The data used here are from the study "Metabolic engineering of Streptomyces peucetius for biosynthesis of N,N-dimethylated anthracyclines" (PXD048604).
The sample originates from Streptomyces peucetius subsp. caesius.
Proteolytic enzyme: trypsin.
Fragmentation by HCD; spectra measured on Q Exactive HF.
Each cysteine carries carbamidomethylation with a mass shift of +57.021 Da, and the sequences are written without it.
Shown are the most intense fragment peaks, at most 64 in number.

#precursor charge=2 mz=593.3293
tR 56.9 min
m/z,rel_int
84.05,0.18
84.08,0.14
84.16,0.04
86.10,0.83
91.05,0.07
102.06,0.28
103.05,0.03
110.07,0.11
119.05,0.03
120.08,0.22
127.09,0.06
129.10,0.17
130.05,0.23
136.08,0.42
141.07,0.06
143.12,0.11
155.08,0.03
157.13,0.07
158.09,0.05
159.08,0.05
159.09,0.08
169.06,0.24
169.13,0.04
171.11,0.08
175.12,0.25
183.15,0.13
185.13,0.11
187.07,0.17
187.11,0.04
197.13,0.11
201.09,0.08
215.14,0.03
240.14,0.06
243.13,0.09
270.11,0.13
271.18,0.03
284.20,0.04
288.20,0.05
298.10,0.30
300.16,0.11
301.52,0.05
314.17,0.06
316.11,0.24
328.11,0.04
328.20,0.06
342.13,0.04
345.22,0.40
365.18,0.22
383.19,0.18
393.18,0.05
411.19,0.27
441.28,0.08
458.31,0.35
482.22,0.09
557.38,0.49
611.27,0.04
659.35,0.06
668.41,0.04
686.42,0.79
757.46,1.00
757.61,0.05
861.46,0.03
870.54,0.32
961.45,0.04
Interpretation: EGELAEVLGLR
Conf.: 99%
Modified residues: none
Mass error: +3.3 ppm
Intensity explained: 71%
Backbone bonds with an ion: 9 of 10
Source protein: DUF6167 family protein (OGH68_06155, A0ABY6I284)
Position in protein: 64-74
Order not shown by the fragments: E1-G2
Peak annotations: 84.05: immonium E-H2O, 86.10: immonium L/I, 102.06: a1, 143.12: internal-LG-CO, 157.13: internal-LA-CO, 158.09: y1-NH3, 159.08: a2, 169.06: b2-H2O, 171.11: internal-LG, 175.12: y1, 185.13: internal-LA, 187.07: b2, 201.09: internal-AE, 215.14: internal-EL-CO, 243.13: internal-EL, 271.18: y2-NH3, 284.20: internal-LGL, 288.20: y2, 298.10: b3-H2O, 300.16: internal-GEL, 314.17: internal-ELA, 316.11: b3, 328.20: y3-NH3, 345.22: y3, 411.19: b4-H2O, 441.28: y4-NH3, 458.31: y4, 482.22: b5-H2O, 557.38: y5, 611.27: b6-H2O, 668.41: y6-H2O, 686.42: y6, 757.46: y7, 870.54: y8